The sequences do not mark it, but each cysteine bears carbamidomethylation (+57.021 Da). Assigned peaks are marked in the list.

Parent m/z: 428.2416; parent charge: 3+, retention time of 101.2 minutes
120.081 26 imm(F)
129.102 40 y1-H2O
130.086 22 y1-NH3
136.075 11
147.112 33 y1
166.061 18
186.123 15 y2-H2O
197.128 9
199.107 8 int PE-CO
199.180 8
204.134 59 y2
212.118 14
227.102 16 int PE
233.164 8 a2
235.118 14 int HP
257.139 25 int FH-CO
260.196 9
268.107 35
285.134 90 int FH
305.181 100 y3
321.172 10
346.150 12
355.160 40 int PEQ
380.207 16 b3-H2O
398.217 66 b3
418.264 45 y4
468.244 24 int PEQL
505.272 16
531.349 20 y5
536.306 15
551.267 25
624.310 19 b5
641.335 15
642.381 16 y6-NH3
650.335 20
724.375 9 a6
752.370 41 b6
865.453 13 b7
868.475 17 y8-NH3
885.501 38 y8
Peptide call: IFHPEQLITGK [0.50]; or LFHPEQLITGK [0.50]
These differ only by I and L, which have the same mass.
Precursor neutral mass: 1281.703 Da

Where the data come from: Sample species: Homo sapiens. Conditions of this sample: run type: fraction series; strain: HEK293; material: cells; dose: 250 µg peptide; fraction: 04. The data were collected using HCD fragmentation.